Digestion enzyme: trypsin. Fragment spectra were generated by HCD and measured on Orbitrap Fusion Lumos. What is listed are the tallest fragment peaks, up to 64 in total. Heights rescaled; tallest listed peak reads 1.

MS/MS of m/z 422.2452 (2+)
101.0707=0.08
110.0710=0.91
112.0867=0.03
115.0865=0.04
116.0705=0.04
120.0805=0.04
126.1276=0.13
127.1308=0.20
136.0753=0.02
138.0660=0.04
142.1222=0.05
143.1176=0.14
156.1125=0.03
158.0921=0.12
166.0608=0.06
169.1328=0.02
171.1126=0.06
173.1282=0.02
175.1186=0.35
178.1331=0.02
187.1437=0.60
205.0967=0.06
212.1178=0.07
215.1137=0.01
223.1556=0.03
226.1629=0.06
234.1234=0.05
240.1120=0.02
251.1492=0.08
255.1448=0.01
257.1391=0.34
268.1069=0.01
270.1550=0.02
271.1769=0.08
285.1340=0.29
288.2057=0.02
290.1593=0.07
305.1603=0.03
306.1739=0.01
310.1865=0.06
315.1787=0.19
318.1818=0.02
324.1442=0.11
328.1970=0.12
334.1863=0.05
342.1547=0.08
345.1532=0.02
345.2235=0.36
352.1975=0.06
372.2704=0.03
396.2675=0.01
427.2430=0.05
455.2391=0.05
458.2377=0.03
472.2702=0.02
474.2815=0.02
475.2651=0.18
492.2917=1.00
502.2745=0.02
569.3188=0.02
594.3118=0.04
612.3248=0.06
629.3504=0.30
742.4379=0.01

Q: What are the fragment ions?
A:
110.0710 → immonium H
112.0867 → immonium R-17
120.0805 → immonium F
143.1176 → internal GI-28
158.0921 → y1-17
171.1126 → internal GI
175.1186 → y1
187.1437 → a2
205.0967 → internal FG
223.1556 → internal LH-28
251.1492 → internal LH
257.1391 → internal HF-28
271.1769 → y2-17
285.1340 → internal HF
288.2057 → y2
315.1787 → y5^2
318.1818 → internal FGI
328.1970 → y3-17
334.1863 → b3-18
342.1547 → internal HFG
345.2235 → y3
352.1975 → b3
455.2391 → internal LHFG
474.2815 → y4-18
475.2651 → y4-17
492.2917 → y4
612.3248 → y5-17
629.3504 → y5
742.4379 → y6

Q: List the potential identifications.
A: TLHFGIR - very high, 99%

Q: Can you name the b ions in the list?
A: b3.